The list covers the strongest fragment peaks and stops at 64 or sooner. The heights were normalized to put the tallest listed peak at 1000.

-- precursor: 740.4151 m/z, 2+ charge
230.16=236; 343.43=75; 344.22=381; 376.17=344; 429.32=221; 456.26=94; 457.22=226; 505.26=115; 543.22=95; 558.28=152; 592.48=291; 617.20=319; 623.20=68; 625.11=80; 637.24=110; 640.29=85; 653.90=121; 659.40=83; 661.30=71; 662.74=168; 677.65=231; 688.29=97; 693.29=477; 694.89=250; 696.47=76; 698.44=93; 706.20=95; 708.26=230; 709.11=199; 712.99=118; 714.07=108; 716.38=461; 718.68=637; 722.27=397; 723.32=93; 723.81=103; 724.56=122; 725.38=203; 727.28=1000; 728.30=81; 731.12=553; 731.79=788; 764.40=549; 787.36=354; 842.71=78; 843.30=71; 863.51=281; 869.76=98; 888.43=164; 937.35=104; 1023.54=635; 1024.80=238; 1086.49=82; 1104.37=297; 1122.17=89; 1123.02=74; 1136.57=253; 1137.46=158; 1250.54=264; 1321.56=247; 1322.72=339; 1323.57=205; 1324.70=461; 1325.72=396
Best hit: [TMT6plex]-NIC[Carbamidomethyl]VATSEK[TMT6plex] [99%]
Modified residues: a TMT 6/10/11-plex tag on the N-terminus, carbamidomethylation on C3 and a TMT 6/10/11-plex tag on K9 | Elemental formula: C57[13C]8H112N14[15N]2O20S | Theoretical neutral mass: 1478.8169 Da | Error: -0.8 ppm | Source protein: Metabotropic glutamate receptor 2 (Grm2, Q14BI2) | Residues: 232-240 | Taxon: Mus musculus | Precursor neutral mass: 1478.816 Da | Residues the ladder does not order: none
Fragment annotation: 731.79 = parent-H2O++; 1023.54 = y7; 764.40 = y5; 693.29 = y4; 716.38 = b4; 344.22 = b1; 787.36 = b5; 376.17 = y1; 617.20 = b3; 1104.37 = b8; 863.51 = y6; 1136.57 = y8; 457.22 = b2; 429.32 = a2; 888.43 = b6; 1137.46 = y8 isotope; 505.26 = y2; 698.44 = b4-H2O; 1086.49 = b8-H2O

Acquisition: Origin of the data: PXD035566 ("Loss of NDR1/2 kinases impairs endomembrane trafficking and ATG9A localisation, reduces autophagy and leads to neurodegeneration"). The sample comes from Mus musculus. Recorded for this sample: strain: C57BL/6J background; material: hippocampus; time: postnatal day 20; extract: total proteome (phospho-enrichment flow-through), high-pH reversed-phase fraction; tmt mix: 5 control and 5 Ndr1/2 double knockout hippocampi; fraction: high-pH fraction 4. Protease for the digest: trypsin. Instrument and fragmentation method: Orbitrap Eclipse, CID. Fragments were measured at unit resolution, so match them within 0.5 m/z.